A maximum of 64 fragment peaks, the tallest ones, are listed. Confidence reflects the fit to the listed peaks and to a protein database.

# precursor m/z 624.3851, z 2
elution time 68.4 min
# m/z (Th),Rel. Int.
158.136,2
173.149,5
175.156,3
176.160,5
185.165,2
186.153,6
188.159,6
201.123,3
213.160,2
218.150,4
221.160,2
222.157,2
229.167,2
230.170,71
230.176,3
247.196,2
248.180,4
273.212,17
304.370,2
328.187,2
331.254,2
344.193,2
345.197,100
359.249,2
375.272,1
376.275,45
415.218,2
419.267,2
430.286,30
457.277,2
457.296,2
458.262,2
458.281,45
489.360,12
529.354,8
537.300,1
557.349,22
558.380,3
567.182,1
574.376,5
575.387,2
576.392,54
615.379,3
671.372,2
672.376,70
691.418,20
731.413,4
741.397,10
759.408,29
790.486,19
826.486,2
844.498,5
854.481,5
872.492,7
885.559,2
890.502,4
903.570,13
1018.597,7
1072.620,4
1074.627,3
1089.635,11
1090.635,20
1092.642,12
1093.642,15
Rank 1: (tmt)-DIVDSIK(tmt)
Confidence: fair, 70%
Lower-ranked matches: (tmt)-DLVDSLK(tmt) [speculative, 25%]
Precursor neutral mass: 1246.756 Da
Fragment assignments (top candidate): 185.17 = int(IV-CO) | 201.12 = int(SI) | 213.16 = int(IV) | 230.17 = intact tag | 328.19 = int(IVD) | 345.20 = b1 | 359.25 = y1-NH3 | 376.28 = y1 | 415.22 = int(IVDS) | 430.29 = a2 | 458.28 = b2 | 489.36 = y2 | 529.35 = a3 | 557.35 = b3 | 558.38 = y3-H2O | 576.39 = y3 | 615.38 = p-H2O++ | 672.38 = b4 | 691.42 = y4 | 731.41 = a5 | 741.40 = b5-H2O | 759.41 = b5 | 790.49 = y5 | 844.50 = a6 | 854.48 = b6-H2O | 872.49 = b6 | 885.56 = y6-H2O | 903.57 = y6

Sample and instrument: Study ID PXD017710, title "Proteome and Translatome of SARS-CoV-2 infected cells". The biological source of the sample is Homo sapiens. Conditions of this sample: run type: fraction series; material: cells; fraction: 3. The peptides come from proteins digested with trypsin. These are HCD spectra acquired on Q Exactive HF.